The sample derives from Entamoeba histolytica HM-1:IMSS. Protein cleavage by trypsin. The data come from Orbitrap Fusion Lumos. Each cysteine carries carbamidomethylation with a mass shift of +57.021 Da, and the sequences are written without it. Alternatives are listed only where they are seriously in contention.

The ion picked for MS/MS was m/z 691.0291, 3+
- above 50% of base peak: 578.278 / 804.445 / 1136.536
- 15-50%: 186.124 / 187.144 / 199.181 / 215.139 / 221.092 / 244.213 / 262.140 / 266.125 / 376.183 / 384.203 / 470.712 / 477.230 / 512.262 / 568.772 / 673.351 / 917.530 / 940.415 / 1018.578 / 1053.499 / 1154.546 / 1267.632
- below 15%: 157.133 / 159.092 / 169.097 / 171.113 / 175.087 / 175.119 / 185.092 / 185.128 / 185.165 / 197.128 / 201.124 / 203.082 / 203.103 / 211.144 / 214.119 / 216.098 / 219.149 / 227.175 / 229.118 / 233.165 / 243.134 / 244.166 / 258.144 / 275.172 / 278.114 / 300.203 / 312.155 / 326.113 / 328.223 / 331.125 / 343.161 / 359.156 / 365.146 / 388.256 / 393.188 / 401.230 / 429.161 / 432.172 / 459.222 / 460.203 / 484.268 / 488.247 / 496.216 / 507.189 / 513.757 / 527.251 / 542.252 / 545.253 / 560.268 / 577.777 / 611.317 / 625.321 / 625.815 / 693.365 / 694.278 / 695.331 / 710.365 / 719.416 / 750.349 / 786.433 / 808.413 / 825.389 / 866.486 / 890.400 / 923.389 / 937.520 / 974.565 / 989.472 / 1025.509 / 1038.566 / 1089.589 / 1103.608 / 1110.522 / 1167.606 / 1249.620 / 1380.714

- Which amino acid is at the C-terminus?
  K, lysine.

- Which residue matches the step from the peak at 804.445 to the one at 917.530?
  The separation is 113.085, consistent with leucine or isoleucine (L/I) at residue mass 113.084.

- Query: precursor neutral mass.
  Result 2070.065 Da; calc: (m/z − 1.00728) × 3.

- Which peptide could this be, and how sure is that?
  1. FVHQPTDDLTLLLTTNDK (prob. 99%)

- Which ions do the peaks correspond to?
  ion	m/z
internal TT-H2O	185.092
internal LT-CO	187.144
internal LT-H2O	197.128
internal LL-CO	199.181
internal DL-CO	201.124
internal TT	203.103
internal LT	215.139
internal TN	216.098
a2	219.149
internal LL	227.175
internal DL	229.118
y2	262.140
internal HQ	266.125
internal LTL	328.223
internal TND	331.125
y3-NH3	359.156
y3	376.183
b3	384.203
internal PTDD	429.161
internal TTND	432.172
y4-H2O	459.222
y4-NH3	460.203
b8^2	470.712
y4	477.230
a4	484.268
b4	512.262
b9^2	527.251
y5-H2O	560.268
b10-H2O^2	568.772
b10^2	577.777
y5	578.278
y6-H2O	673.351
b6	710.365
y7-H2O	786.433
y7	804.445
b7	825.389
y8	917.530
b8-NH3	923.389
b8	940.415
y9	1018.578
a9	1025.509
b9	1053.499
b10-H2O	1136.536
b10	1154.546
b11-H2O	1249.620
b11	1267.632
b12	1380.714

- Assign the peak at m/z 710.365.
  The signal at m/z 710.365 is annotated b6: the first 6 residues (FVHQPT), charge 1+.

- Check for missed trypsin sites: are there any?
  The peptide contains none.

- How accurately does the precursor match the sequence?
  The m/z should be 691.0284 in theory, so the error is +1.0 ppm.

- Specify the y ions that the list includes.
  y2, y3, y4, y5, y7, y8 and y9.